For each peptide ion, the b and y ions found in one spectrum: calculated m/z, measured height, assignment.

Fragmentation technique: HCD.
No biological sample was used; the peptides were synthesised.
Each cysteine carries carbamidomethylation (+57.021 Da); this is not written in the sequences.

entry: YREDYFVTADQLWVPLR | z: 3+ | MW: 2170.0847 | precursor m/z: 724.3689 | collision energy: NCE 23
m/z	int	label
175.119	5	y1
288.203	1	y2
335.705	3	y5(2+)
385.256	72	y3
392.247	3	y6(2+)
437.690	2	b6(2+)
449.214	1	b3
456.277	2	y7(2+)
484.324	47	y4
487.224	4	b7(2+)
537.748	10	b8(2+)
573.267	4	b9(2+)
599.833	2	y10(2+)
630.780	9	b10(2+)
670.404	100	y5
694.810	16	b11(2+)
727.305	6	b5
751.352	23	b12(2+)
783.488	24	y6
844.391	13	b13(2+)
874.373	19	b6
893.925	6	b14(2+)
911.546	8	y7
973.441	29	b7
1026.573	14	y8
1074.489	9	b8
1097.610	5	y9
1145.526	8	b9
1198.658	7	y10
1260.553	7	b10
1388.612	10	b11
1501.696	9	b12

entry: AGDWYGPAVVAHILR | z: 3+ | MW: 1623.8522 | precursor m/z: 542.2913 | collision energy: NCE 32
m/z	int	label
129.066	14	b2
175.119	11	y1
244.093	24	b3
269.677	5	y4(2+)
288.203	16	y2
305.195	3	y5(2+)
354.729	4	y6(2+)
401.287	8	y3
404.264	11	y7(2+)
430.172	12	b4
439.782	4	y8(2+)
488.309	71	y9(2+)
516.819	100	y10(2+)
538.346	26	y4
593.235	5	b5
598.351	51	y11(2+)
609.383	57	y5
650.257	2	b6
691.391	6	y12(2+)
708.452	84	y6
777.415	3	y14(2+)
807.520	30	y7
878.557	19	y8
975.610	12	y9
1032.631	22	y10
1195.695	4	y11

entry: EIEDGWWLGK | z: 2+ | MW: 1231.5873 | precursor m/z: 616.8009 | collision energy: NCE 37
m/z	int	label
147.113	22	y1
204.134	100	y2
243.134	18	b2
317.218	72	y3
372.177	1	b3
503.298	54	y4
689.377	8	y5
746.398	22	y6
861.425	21	y7
916.384	1	b7
990.468	19	y8

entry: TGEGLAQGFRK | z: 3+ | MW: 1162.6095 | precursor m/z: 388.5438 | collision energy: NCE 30
m/z	int	label
147.113	42	y1
159.076	60	b2
254.156	13	y4(2+)
288.119	9	b3
303.214	11	y2
318.185	7	y5(2+)
353.703	33	y6(2+)
410.245	22	y7(2+)
438.756	70	y8(2+)
450.282	10	y3
458.225	6	b5
503.277	22	y9(2+)
507.304	100	y4
531.788	51	y10(2+)
635.362	71	y5
706.399	91	y6
876.505	24	y8

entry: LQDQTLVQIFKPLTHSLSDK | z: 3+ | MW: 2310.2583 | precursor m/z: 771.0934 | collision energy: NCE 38
m/z	int	label
147.113	17	y1
242.150	27	b2
262.140	9	y2
349.172	20	y3
357.177	37	b3
462.256	12	y4
485.235	20	b4
549.288	28	y5
686.347	22	y6
787.394	12	y7
997.531	100	y9
1125.626	22	y10
1272.695	26	y11
1385.779	16	y12